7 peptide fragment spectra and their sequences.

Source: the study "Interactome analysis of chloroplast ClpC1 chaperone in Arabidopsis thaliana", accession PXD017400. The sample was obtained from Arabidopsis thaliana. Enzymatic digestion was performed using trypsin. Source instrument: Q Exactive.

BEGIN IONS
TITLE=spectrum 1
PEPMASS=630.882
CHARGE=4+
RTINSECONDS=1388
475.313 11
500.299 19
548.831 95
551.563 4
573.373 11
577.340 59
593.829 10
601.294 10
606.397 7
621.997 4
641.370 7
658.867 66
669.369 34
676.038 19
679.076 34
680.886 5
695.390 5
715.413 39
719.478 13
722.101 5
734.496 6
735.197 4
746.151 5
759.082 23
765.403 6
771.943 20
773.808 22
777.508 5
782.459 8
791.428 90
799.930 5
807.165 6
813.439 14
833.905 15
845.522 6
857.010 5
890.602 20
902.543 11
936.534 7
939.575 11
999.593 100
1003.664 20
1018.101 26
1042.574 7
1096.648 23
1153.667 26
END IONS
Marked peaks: 500.30 (y10++); 548.83 (y11++); 573.37 (y5+); 577.34 (y12++); 606.40 (int PPKGIL); 658.87 (y13++); 679.08 (y20+++); 715.41 (y14++); 771.94 (y15++); 773.81 (y23+++); 782.46 (b24+++); 845.52 (y8+); 857.01 (y17++); 902.54 (y9+); 999.59 (y10+); 1018.10 (y20++); 1096.65 (y11+); 1153.67 (y12+)
Best candidate: SIGVKPPKGILLYGPPGSGKTLIAR with an M+1 precursor
Posterior probability: 0.99

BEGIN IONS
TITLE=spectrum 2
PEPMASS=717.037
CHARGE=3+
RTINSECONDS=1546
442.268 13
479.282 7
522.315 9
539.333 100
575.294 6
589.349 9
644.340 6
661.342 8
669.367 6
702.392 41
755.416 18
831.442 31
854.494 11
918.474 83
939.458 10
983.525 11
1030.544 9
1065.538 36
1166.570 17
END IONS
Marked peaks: 539.33 (y5+); 702.39 (y6+); 755.42 (b7+); 831.44 (y7+); 854.49 (b8+); 918.47 (y8+); 983.53 (b9+); 1065.54 (y9+)
Best candidate: TPTKPMVVETFSEYPPLGR
Posterior probability: 0.90

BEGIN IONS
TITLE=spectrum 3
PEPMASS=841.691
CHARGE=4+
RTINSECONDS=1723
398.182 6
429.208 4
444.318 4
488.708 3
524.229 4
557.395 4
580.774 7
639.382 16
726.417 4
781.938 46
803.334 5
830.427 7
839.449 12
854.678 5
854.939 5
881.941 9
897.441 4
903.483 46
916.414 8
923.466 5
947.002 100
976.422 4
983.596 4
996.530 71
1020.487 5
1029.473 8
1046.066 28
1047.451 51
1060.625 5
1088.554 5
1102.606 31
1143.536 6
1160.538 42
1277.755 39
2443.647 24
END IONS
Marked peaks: 444.32 (y4+); 557.40 (y5+); 639.38 (y11++); 781.94 (y14++); 839.45 (y15++); 903.48 (y17++); 947.00 (y18++); 976.42 (b10+); 996.53 (y19++); 1046.07 (y20++); 1047.45 (b11+); 1102.61 (y21++); 1160.54 (b12+); 1277.76 (y11+)
Best candidate: MITGAAQMDGAILVVSGADGPMPQTKEHILLAK
Posterior probability: 0.90

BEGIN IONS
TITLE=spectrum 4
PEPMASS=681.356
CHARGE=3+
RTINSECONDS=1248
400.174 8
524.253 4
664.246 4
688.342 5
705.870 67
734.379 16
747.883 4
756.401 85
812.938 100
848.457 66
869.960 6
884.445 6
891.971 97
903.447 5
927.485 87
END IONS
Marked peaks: 705.87 (y13++); 747.88 (y14-NH3++); 756.40 (y14++); 812.94 (y15++); 848.46 (y16++); 884.45 (y8+); 891.97 (y17++); 927.49 (y18++)
Best candidate: STASAITPSVSRTSFTSVSR
Posterior probability: 0.90

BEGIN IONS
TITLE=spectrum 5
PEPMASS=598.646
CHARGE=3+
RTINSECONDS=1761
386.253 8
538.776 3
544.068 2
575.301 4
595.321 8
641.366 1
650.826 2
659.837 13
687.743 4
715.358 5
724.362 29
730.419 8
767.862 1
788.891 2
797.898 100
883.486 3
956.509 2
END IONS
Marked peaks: 538.78 (y9++); 595.32 (y10++); 641.37 (y5-NH3+); 650.83 (y11-H2O++); 659.84 (y11++); 715.36 (y12-H2O++); 724.36 (y12++); 788.89 (y13-H2O++); 797.90 (y13++); 956.51 (y8-NH3+)
Best candidate: AKFEELCSDLLDRVR
Posterior probability: 0.90

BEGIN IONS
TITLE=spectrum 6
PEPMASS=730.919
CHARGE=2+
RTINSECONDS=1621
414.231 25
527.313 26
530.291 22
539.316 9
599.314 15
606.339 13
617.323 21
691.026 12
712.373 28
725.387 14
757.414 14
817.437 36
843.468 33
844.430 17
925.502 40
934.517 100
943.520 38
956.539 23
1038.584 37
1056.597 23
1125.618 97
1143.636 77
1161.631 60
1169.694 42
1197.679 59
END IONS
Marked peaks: 414.23 (b4+); 527.31 (b5+); 925.50 (b10-H2O+); 934.52 (y10+); 943.52 (b10+); 1038.58 (b11-H2O+); 1056.60 (b11+); 1125.62 (b12-H2O+); 1143.64 (b12+); 1161.63 (y12+)
Best candidate: SLVNLGGSKSISISV
Posterior probability: 0.90

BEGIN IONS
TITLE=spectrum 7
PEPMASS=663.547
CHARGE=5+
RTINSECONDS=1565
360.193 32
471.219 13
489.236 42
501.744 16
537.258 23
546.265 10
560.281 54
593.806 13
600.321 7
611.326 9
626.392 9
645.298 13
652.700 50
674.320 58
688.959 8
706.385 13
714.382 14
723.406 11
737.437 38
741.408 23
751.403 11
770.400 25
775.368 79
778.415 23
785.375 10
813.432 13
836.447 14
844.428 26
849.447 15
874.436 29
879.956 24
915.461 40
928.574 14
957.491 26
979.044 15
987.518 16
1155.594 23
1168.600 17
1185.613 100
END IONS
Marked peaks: 360.19 (y3+); 489.24 (y4+); 560.28 (y5+); 626.39 (b6+); 674.32 (y6+); 714.38 (y14++); 723.41 (b7-H2O+); 741.41 (b7+); 770.40 (y15-NH3++); 775.37 (y7+); 778.42 (b16++); 844.43 (y16++); 874.44 (y8+); 879.96 (y17++); 915.46 (y18++); 987.52 (y9+); 1155.59 (b24-NH3++); 1168.60 (y11-NH3+); 1185.61 (y11+)
Best candidate: EKVVGIDLGTTNSAVAAMEGGKPTIVTNAEGQR
Posterior probability: 0.90